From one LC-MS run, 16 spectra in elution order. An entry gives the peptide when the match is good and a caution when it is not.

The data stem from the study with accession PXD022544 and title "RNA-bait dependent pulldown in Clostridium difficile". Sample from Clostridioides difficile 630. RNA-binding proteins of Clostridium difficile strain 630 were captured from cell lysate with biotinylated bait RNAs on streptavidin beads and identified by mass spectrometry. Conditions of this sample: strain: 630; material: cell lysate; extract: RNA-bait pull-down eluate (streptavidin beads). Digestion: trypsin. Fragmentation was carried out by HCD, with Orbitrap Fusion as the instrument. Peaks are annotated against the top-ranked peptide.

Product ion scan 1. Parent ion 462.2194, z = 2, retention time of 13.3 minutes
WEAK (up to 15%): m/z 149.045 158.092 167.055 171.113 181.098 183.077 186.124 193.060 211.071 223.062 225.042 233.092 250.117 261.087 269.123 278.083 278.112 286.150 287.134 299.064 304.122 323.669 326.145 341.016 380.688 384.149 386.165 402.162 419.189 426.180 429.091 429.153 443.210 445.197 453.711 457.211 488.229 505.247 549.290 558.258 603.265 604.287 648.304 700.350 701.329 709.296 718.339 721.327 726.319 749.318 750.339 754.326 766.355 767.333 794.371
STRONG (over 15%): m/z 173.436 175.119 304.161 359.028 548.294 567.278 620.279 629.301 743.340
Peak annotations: 175.119 [y1] | 304.161 [y2] | 419.189 [y3] | 323.669 [y5(2+)] | 380.688 [y6(2+)] | 278.112 [b2] | 505.247 [b4] | 620.279 [b5] | 749.318 [b6] | 158.092 [y1-NH3] | 286.150 [y2-H2O] | 287.134 [y2-NH3] | 402.162 [y3-NH3] | 558.258 [y4-NH3] | 629.301 [y5-NH3] | 743.340 [y6-NH3] | 261.087 [b2-NH3] | 488.229 [b4-NH3] | 250.117 [a2] | 721.327 [a6] | 453.711 [p-NH3(2+)] | 457.211 [NARD internal]
Putative peptide: YNARDER
Match confidence: strong
Modified residues: none | Calculated monoisotopic mass: 922.4257 Da | Bonds covered: 5 of 6 | Protein's organism: Clostridioides difficile | Precursor neutral mass: 922.424 Da

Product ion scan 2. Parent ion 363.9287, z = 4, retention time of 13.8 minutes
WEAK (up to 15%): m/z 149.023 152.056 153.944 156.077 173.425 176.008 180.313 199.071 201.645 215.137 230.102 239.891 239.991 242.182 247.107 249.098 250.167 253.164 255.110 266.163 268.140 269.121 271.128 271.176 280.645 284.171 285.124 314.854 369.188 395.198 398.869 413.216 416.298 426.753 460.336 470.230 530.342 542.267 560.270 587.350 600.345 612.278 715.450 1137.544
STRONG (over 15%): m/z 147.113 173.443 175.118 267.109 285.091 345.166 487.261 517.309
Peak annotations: no assignments
Putative peptide: unidentified
Precursor neutral mass: 1451.686 Da

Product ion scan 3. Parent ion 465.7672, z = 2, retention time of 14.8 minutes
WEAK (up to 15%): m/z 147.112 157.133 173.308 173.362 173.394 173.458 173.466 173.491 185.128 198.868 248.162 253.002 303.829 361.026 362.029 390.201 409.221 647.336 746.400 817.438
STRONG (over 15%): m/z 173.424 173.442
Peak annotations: 147.112 [y1] | 390.201 [y3] | 647.336 [y5] | 746.400 [y6] | 817.438 [y7] | 409.221 [y7(2+)] | 185.128 [b2] | 157.133 [a2]
Putative peptide: LAVEKNEK
Match confidence: strong
Modified residues: none | Calculated monoisotopic mass: 929.5182 Da | Bonds covered: 5 of 7 | Protein's organism: Clostridioides difficile | Precursor neutral mass: 929.520 Da

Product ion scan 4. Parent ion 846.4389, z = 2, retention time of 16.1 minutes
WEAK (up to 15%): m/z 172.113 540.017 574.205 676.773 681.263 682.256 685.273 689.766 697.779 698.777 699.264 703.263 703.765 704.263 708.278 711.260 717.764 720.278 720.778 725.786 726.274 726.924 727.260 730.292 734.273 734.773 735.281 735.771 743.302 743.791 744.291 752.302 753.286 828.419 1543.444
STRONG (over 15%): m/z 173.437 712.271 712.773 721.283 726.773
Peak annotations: no assignments
Putative peptide: not identified
Precursor neutral mass: 1690.863 Da

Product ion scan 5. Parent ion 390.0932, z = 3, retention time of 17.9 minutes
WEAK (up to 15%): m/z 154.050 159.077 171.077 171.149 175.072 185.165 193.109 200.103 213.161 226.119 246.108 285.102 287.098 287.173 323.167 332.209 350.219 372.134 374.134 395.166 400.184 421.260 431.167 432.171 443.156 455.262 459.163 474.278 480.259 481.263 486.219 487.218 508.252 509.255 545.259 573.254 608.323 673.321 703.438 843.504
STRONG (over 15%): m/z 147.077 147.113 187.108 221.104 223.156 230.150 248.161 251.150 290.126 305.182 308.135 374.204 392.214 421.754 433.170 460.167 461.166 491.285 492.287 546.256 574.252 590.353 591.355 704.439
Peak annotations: no assignments
Putative peptide: not identified
Precursor neutral mass: 1167.258 Da

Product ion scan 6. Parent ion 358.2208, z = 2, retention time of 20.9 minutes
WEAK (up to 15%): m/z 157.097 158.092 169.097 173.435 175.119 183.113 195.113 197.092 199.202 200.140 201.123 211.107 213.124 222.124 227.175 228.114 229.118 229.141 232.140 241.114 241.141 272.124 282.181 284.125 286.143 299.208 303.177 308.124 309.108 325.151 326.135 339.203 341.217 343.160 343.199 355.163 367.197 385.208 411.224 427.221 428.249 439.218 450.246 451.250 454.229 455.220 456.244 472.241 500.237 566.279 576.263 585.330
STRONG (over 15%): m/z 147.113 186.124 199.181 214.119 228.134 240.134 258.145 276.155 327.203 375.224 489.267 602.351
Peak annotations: 147.113 [y1] | 276.155 [y2] | 375.224 [y3] | 602.351 [y6] | 228.134 [b3] | 341.217 [b4] | 258.145 [y2-H2O] | 585.330 [y6-NH3] | 200.140 [a3] | 201.123 [VE-CO internal] | 211.107 [VE-H2O internal] | 229.118 [VE internal] | 327.203 [GGIV internal]
Putative peptide: LGGIVEK
Match confidence: weak
Precursor neutral mass: 714.427 Da

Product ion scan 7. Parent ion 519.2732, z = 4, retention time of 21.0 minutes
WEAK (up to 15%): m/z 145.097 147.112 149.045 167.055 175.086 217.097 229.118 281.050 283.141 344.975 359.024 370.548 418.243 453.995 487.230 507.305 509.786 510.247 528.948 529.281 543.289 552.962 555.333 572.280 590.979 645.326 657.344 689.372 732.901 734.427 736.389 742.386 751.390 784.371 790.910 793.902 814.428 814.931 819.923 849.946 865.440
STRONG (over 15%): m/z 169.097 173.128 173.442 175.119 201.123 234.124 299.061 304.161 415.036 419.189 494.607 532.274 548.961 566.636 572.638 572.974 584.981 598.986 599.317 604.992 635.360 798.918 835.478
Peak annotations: no assignments
Putative peptide: no peptide assigned
Precursor neutral mass: 2073.064 Da

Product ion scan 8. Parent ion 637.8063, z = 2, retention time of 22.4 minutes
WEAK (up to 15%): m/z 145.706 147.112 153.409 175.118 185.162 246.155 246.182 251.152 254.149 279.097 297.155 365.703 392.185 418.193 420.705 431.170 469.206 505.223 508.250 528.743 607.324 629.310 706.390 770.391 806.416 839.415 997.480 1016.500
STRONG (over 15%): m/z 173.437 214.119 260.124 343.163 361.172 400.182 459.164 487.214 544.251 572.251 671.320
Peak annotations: no assignments
Putative peptide: unassigned
Precursor neutral mass: 1273.598 Da

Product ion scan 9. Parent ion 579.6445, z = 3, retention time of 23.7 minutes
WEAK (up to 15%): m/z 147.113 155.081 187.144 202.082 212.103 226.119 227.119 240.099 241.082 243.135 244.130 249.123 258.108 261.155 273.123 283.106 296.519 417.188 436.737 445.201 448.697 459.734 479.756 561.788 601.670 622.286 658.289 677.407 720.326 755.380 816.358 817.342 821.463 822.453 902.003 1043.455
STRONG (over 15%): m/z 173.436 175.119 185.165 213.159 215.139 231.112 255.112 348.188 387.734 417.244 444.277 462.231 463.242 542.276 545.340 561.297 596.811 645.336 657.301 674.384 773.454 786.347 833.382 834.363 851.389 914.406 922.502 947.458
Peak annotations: 147.113 [y1] | 261.155 [y2] | 348.188 [y3] | 462.231 [y4] | 561.297 [y5] | 674.384 [y6] | 773.454 [y7] | 851.389 [b7] | 244.130 [y2-NH3] | 445.201 [y4-NH3] | 212.103 [b2-H2O] | 720.326 [b6-NH3] | 833.382 [b7-H2O] | 834.363 [b7-NH3]
Putative peptide: QTKYTDNIVIVNSNK
Match confidence: very strong
Modified residues: none | Calculated monoisotopic mass: 1735.9105 Da | Bonds covered: 8 of 14 | Protein's organism: Clostridioides difficile | Precursor neutral mass: 1735.912 Da
Likely co-fragmented peptide: IEQEDGYFR, charge 2, m/z 578.77; its peaks: 175.119 [y1] | 243.135 [b2] | 542.276 [y4] | 657.301 [y5] | 786.347 [y6] | 914.406 [y7]

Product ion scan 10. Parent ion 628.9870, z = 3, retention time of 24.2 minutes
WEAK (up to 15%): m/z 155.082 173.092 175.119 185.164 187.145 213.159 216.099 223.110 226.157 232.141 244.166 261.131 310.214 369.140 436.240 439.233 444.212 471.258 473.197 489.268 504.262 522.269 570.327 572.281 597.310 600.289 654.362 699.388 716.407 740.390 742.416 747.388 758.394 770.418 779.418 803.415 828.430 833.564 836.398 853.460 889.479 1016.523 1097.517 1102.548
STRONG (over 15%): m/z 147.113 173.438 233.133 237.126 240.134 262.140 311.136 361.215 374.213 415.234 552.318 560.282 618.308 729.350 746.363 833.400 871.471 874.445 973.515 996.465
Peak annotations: 147.113 [y1] | 262.140 [y2] | 361.215 [y3] | 489.268 [y4] | 618.308 [y5] | 746.363 [y6] | 833.400 [y7] | 996.465 [y8] | 1097.517 [y9] | 570.327 [b5] | 889.479 [b8] | 471.258 [y4-H2O] | 729.350 [y6-NH3] | 311.136 [b3-H2O] | 439.233 [b4-H2O] | 552.318 [b5-H2O] | 699.388 [b6-H2O] | 770.418 [b7-H2O] | 871.471 [b8-H2O] | 436.240 [b8-H2O(2+)] | 173.092 [a2] | 216.099 [SQ internal] | 473.197 [SQEQ internal]
Putative peptide: EAQKIFATYSQEQVDK
Match confidence: strong
Modified residues: none | Calculated monoisotopic mass: 1883.9265 Da | Bonds covered: 10 of 15 | Protein's organism: Clostridioides difficile | Precursor neutral mass: 1883.939 Da

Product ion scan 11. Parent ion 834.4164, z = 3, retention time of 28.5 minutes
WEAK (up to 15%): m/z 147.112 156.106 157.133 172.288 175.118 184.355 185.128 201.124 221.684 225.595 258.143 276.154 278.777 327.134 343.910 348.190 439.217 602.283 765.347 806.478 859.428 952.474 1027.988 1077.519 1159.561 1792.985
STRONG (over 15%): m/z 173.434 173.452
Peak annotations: 147.112 [y1] | 276.154 [y2] | 439.217 [y3] | 602.283 [y4] | 765.347 [y5] | 1027.988 [y16(2+)] | 1077.519 [y17(2+)] | 185.128 [b2] | 348.190 [b3] | 258.143 [y2-H2O] | 157.133 [a2]
Putative peptide: LAYVYDRKEELGDAIYYYEK
Match confidence: strong
Modified residues: none | Calculated monoisotopic mass: 2500.2162 Da | Bonds covered: 8 of 19 | Protein's organism: Clostridioides difficile | Precursor neutral mass: 2500.227 Da

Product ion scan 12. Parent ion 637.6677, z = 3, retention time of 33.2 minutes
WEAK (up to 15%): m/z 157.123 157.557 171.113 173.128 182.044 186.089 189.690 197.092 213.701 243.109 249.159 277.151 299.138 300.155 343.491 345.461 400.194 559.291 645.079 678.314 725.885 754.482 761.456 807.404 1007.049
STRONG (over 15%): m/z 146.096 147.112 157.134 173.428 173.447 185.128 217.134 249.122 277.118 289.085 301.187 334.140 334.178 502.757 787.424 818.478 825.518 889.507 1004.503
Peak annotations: 147.112 [y1] | 678.314 [y5] | 1004.503 [y8] | 502.757 [y8(2+)] | 559.291 [y9(2+)] | 725.885 [y12(2+)] | 185.128 [b2] | 157.134 [a2] | 300.155 [EGI internal] | 334.140 [FEG internal] | 334.178 [GIY internal]
Putative peptide: ALFEGIYIPTKEDWTK
Match confidence: strong
Modified residues: none | Calculated monoisotopic mass: 1909.9826 Da | Bonds covered: 6 of 15 | Protein's organism: Clostridioides difficile | Precursor neutral mass: 1909.981 Da

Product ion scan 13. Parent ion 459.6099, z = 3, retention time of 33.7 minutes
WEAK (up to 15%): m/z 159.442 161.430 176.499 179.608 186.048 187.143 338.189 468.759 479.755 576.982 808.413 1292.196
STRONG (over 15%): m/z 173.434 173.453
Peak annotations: 338.189 [y2] | 808.413 [y6] | 468.759 [y7(2+)]
Putative peptide: IITIKDLIEYR
Match confidence: strong
Modified residues: none | Calculated monoisotopic mass: 1375.8075 Da | Bonds covered: 3 of 10 | Protein's organism: Clostridioides difficile | Precursor neutral mass: 1375.808 Da

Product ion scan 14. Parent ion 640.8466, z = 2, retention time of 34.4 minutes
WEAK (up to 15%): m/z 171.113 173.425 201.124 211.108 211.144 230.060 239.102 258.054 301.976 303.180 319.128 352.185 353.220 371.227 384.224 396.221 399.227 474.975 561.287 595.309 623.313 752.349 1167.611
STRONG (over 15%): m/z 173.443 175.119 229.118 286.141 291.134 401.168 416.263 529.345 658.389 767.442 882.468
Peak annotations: 175.119 [y1] | 416.263 [y4] | 529.345 [y5] | 658.389 [y6] | 623.313 [b6] | 752.349 [b7] | 595.309 [a6]
Putative peptide: TGTYLSEIAGIR
Match confidence: weak
Precursor neutral mass: 1279.679 Da

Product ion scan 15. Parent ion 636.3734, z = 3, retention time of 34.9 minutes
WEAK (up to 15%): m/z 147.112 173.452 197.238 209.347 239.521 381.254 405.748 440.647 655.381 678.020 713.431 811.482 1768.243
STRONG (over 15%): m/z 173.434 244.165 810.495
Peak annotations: 147.112 [y1] | 244.165 [y2] | 713.431 [y6] | 810.495 [y7] | 405.748 [y7(2+)] | 655.381 [b6]
Putative peptide: LKGNLELLDTPGILWPK
Match confidence: strong
Modified residues: none | Calculated monoisotopic mass: 1906.0928 Da | Bonds covered: 5 of 16 | Protein's organism: Clostridioides difficile | Precursor neutral mass: 1906.098 Da

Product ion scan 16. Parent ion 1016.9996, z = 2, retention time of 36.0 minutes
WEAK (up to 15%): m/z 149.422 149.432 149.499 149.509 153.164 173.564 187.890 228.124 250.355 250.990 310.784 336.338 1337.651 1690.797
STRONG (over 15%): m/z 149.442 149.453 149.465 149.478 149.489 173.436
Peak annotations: no assignments
Putative peptide: no reliable match
Precursor neutral mass: 2031.985 Da